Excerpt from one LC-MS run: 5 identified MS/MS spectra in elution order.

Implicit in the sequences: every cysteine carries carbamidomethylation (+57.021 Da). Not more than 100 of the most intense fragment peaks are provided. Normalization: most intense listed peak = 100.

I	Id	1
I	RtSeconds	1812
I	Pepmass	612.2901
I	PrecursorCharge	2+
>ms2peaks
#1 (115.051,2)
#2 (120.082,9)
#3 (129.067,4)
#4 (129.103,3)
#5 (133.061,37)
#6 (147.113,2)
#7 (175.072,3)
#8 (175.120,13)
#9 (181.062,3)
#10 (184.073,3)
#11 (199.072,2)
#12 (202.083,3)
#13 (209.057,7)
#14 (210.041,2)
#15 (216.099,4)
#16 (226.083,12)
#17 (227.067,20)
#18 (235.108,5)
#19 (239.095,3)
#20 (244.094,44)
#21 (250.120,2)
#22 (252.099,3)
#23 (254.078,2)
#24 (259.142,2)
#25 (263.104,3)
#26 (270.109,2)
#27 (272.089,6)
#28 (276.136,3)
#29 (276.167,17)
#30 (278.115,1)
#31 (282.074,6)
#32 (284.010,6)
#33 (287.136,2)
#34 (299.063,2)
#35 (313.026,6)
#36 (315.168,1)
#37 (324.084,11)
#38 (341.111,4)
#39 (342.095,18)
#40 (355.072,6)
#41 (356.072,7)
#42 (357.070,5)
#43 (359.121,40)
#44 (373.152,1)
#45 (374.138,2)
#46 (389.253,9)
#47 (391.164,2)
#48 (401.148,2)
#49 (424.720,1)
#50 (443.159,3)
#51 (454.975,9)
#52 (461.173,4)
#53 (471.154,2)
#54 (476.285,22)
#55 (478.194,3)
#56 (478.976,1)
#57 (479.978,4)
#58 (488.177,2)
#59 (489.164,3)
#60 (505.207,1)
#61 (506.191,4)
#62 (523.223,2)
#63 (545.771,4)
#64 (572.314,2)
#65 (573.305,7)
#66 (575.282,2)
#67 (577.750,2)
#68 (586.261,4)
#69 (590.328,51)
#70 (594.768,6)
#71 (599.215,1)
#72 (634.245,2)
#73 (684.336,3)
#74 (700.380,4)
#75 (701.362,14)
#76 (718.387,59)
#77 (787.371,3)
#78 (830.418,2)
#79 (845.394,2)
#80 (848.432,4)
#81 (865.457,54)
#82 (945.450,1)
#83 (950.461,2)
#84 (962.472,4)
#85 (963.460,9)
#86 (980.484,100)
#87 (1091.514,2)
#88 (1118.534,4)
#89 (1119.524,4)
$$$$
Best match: DQDFQNSLTR
Posterior probability: 99%
Could also be: none
Theoretical neutral mass: 1222.5578 Da
Error: +6.4 ppm
Explained intensity: 74%
Cleavages seen: 8 of 9
Species: Homo sapiens
Fragment matches: y1+ at 175.120; y2+ at 276.167; y3+ at 389.253; y4+ at 476.285; y5+ at 590.328; y6+ at 718.387; y7+ at 865.457; y8+ at 980.484; b2+ at 244.094; b3+ at 359.121; b4+ at 506.191; b5+ at 634.245; y2-NH3+ at 259.142; y5-H2O+ at 572.314; y5-NH3+ at 573.305; y6-H2O+ at 700.380; y6-NH3+ at 701.362; y7-NH3+ at 848.432; y7-NH3++ at 424.720; y8-H2O+ at 962.472; y8-NH3+ at 963.460; y9-NH3+ at 1091.514; y9-H2O++ at 545.771; b2-H2O+ at 226.083; b2-NH3+ at 227.067; b3-H2O+ at 341.111; b3-NH3+ at 342.095; b4-H2O+ at 488.177; b4-NH3+ at 489.164; a2+ at 216.099; a4+ at 478.194; NS-H2O internal at 184.073; NS internal at 202.083; DF-CO internal at 235.108; DF internal at 263.104; FQ internal at 276.136; NSL internal at 315.168; QDF internal at 391.164; DFQN internal at 505.207; immonium F at 120.082

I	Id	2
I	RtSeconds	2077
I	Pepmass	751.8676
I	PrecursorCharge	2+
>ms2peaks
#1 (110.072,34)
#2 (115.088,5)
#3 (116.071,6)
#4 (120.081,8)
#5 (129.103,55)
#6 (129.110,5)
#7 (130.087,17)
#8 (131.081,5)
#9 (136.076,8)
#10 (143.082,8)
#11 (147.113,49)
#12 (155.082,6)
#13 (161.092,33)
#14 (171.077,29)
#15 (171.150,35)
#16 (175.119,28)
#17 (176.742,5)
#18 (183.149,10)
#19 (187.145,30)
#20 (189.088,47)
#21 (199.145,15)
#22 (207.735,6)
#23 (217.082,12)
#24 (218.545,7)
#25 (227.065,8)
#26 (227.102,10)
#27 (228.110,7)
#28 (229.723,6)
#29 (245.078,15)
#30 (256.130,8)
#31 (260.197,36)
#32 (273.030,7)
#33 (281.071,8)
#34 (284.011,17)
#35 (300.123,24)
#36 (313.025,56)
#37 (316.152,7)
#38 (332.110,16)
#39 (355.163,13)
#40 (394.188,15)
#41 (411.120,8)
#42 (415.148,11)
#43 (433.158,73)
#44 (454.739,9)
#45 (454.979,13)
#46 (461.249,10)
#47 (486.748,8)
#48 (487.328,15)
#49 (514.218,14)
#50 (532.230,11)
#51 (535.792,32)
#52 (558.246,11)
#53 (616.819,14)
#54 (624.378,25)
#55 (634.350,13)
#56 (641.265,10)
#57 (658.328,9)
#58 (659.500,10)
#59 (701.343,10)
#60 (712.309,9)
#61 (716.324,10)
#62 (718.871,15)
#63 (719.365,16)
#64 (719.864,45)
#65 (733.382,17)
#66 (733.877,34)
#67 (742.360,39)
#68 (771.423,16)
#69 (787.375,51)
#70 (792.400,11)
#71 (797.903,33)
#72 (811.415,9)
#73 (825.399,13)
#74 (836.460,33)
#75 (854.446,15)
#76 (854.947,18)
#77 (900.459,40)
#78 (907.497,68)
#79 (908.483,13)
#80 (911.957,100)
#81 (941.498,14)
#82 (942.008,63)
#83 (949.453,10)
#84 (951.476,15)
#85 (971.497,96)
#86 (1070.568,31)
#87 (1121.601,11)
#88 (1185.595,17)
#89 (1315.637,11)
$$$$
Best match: TSEDVAEM[Oxidation]HNILK
Posterior probability: 99%
Could also be: none
Theoretical neutral mass: 1501.7083 Da
Error: +8.2 ppm
Explained intensity: 47%
Cleavages seen: 11 of 12
Species: Homo sapiens
Fragment matches: y1+ at 147.113; y2+ at 260.197; y4+ at 487.328; y5+ at 624.378; y6+ at 771.423; y7+ at 900.459; y8+ at 971.497; y9+ at 1070.568; y9++ at 535.792; y10+ at 1185.595; y12++ at 701.343; b2+ at 189.088; b4+ at 433.158; b5+ at 532.230; y1-H2O+ at 129.103; y1-NH3+ at 130.087; y7-CH4SO+ at 836.460; y8-CH4SO+ at 907.497; y10-CH4SO+ at 1121.601; b2-H2O+ at 171.077; b3-H2O+ at 300.123; b4-H2O+ at 415.148; b5-H2O+ at 514.218; a2+ at 161.092; prec-CH4SO++ at 719.864; SED internal at 332.110; immonium H at 110.072

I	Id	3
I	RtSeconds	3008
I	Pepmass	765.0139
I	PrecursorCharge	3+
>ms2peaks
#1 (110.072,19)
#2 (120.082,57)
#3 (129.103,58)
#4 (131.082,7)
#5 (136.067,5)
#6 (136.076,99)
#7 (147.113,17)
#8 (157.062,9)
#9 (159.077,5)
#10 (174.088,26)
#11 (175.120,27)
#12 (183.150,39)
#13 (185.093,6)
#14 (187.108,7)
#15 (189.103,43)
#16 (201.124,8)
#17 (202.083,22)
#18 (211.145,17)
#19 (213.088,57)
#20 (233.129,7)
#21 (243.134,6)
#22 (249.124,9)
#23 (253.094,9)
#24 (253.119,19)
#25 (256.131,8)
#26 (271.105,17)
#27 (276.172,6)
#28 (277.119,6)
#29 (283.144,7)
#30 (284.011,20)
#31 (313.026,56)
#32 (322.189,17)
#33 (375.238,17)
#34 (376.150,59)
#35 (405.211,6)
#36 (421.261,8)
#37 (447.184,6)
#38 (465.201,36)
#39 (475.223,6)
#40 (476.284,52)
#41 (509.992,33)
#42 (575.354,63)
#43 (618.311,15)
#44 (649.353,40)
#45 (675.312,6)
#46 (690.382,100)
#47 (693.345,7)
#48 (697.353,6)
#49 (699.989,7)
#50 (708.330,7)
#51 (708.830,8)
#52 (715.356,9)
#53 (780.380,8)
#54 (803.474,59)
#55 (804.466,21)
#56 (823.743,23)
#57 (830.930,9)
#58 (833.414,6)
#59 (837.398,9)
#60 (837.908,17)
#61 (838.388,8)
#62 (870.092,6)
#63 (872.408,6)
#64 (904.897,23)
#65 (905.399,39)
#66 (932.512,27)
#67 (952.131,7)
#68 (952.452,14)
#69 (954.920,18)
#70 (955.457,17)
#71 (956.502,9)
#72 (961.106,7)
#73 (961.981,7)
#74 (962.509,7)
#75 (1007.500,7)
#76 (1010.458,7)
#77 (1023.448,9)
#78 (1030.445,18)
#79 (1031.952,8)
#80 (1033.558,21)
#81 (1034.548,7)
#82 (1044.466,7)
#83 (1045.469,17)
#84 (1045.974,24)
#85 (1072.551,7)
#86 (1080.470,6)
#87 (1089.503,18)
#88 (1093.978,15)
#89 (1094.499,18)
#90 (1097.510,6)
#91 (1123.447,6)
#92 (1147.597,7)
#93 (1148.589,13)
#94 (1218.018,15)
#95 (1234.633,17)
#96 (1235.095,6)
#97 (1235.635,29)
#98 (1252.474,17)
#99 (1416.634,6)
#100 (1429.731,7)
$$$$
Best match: SCIVCNMGHSNTEIDVTSLR
Posterior probability: 90%
Could also be: none
Theoretical neutral mass: 2292.0297 Da
Error: -4.3 ppm
Explained intensity: 25%
Cleavages seen: 12 of 19
Species: Homo sapiens
Fragment matches: y1+ at 175.120; y3+ at 375.238; y4+ at 476.284; y5+ at 575.354; y6+ at 690.382; y7+ at 803.474; y8+ at 932.512; y9+ at 1033.558; y10+ at 1147.597; y11+ at 1234.633; y14++ at 780.380; y15++ at 837.398; y19-H2O++ at 1094.499; immonium H at 110.072; y15++ iso1 at 837.908

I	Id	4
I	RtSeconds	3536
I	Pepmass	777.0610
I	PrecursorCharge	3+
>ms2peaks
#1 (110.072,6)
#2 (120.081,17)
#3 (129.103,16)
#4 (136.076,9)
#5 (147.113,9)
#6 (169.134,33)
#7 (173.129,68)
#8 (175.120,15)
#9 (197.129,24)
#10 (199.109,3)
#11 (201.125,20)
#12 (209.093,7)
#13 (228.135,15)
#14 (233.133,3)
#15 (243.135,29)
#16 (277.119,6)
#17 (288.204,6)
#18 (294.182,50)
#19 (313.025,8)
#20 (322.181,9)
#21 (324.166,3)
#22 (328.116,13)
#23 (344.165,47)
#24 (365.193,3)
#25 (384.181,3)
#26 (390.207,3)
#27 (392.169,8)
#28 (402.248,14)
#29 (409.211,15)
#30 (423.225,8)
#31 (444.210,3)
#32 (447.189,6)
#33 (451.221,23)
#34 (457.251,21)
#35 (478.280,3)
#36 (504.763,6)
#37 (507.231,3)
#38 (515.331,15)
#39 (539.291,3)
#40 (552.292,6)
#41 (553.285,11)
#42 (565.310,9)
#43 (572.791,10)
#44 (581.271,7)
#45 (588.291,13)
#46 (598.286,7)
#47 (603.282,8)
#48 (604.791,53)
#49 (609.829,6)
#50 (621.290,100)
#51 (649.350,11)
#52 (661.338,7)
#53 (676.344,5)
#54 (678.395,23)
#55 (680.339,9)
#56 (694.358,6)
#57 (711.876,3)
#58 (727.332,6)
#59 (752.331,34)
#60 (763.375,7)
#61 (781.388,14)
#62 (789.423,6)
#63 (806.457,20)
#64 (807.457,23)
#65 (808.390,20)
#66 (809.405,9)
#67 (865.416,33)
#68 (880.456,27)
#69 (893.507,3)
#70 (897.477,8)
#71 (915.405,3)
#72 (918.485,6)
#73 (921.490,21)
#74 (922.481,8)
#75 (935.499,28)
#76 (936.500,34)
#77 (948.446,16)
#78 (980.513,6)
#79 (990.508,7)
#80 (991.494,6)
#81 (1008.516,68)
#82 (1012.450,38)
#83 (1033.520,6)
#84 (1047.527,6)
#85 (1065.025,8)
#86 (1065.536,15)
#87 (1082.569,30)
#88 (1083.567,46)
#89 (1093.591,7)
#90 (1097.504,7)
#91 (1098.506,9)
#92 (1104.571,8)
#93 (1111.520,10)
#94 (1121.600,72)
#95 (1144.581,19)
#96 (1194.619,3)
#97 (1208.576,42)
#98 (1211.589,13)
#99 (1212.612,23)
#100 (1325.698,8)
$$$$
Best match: SINELSHVQIPVM[Oxidation]LMPDDFK
Posterior probability: 95%
Could also be: none
Theoretical neutral mass: 2328.1494 Da
Error: +5.1 ppm
Explained intensity: 64%
Cleavages seen: 14 of 19
Species: Homo sapiens
Fragment matches: y1+ at 147.113; y2+ at 294.182; y3+ at 409.211; y5+ at 621.290; y6+ at 752.331; y7+ at 865.416; y8+ at 1012.450; y9+ at 1111.520; y10+ at 1208.576; y10++ at 604.791; y11++ at 661.338; y18++ at 1065.025; b2+ at 201.125; b4+ at 444.210; b7+ at 781.388; b8+ at 880.456; b9+ at 1008.516; b9++ at 504.763; b10+ at 1121.600; b11++ at 609.829; b14++ at 789.423; y1-H2O+ at 129.103; y5-H2O+ at 603.282; y9-CH4SO+ at 1047.527; y10-CH4SO+ at 1144.581; y10-CH4SO++ at 572.791; b5-H2O+ at 539.291; b7-H2O+ at 763.375; b9-H2O+ at 990.508; b9-NH3+ at 991.494; b10-NH3+ at 1104.571; b10-H2O++ at 552.292; a2+ at 173.129; a9+ at 980.513; PV-CO internal at 169.134; PV internal at 197.129; IN internal at 228.135; EL internal at 243.135; SHV internal at 324.166; PDD internal at 328.116; PVM[Oxidation] internal at 344.165; HVQ internal at 365.193; M[Oxidation]LM internal at 392.169; IPVM[Oxidation] internal at 457.251; HVQI internal at 478.280; PVM[Oxidation]LM internal at 588.291; immonium H at 110.072; immonium F at 120.081; y18++ iso1 at 1065.536

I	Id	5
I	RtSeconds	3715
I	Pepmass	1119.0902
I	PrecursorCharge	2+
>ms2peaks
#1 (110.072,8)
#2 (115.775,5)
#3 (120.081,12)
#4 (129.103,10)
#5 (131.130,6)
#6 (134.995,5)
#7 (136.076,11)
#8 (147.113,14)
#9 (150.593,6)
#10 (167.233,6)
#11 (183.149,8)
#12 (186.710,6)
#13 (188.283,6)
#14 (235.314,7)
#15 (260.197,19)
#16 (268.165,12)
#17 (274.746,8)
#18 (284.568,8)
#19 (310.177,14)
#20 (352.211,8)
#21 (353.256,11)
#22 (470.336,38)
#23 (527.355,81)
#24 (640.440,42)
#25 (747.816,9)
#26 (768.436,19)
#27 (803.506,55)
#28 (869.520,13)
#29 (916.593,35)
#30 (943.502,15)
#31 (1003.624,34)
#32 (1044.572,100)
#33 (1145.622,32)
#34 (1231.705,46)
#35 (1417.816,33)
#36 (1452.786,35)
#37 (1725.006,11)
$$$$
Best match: CASTGVIMSVNNSLYLGPILK
Posterior probability: 99%
Could also be: none
Theoretical neutral mass: 2236.1596 Da
Error: +2.8 ppm
Explained intensity: 54%
Cleavages seen: 10 of 20
Species: Homo sapiens
Fragment matches: y1+ at 147.113; y2+ at 260.197; y4+ at 470.336; y5+ at 527.355; y6+ at 640.440; y7+ at 803.506; y8+ at 916.593; y9+ at 1003.624; y11+ at 1231.705; y13+ at 1417.816; y1-H2O+ at 129.103; LGP internal at 268.165; immonium Y at 136.076

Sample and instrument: The sample was sourced from Homo sapiens. Ions fragmented via HCD.